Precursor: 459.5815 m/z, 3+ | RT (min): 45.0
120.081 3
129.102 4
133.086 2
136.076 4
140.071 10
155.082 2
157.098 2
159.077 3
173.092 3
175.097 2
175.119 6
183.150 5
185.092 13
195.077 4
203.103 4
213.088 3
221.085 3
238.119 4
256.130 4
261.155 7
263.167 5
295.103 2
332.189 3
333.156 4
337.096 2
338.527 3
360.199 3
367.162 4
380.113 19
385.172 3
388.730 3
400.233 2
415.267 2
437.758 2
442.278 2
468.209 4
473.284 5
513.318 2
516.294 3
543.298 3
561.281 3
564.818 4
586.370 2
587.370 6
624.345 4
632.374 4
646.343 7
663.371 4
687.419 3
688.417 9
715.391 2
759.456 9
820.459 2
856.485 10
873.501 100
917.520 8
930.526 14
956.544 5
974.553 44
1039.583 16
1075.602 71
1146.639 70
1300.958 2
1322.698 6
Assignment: ETATTPIFANRR - almost certain
Formula: C59H97N19O19 | Monoisotopic mass: 1375.7208 Da | Backbone bonds with an ion: 8 of 11 | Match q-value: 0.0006 | Taxon: Homo sapiens | Neutral mass: 1375.723 Da
Fragment ions: [(120.081, "immonium F"), (155.082, "int TA-H2O"), (173.092, "int TA"), (175.119, "y(1)"), (203.103, "a(2)"), (213.088, "b(2)-H2O"), (332.189, "y(5)^2"), (333.156, "int FAN"), (385.172, "b(4)-H2O"), (388.730, "y(6)^2"), (564.818, "y(10)-H2O^2"), (624.345, "y(11)^2"), (646.343, "y(5)-NH3"), (663.371, "y(5)"), (856.485, "y(7)-NH3"), (873.501, "y(7)"), (956.544, "y(8)-H2O"), (974.553, "y(8)"), (1075.602, "y(9)"), (1146.639, "y(10)")]

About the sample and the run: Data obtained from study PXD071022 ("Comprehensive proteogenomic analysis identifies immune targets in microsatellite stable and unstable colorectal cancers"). Species sampled: Homo sapiens. The peptides were analyzed without enzymatic digestion. What were the spectra measured on? Orbitrap Ascend.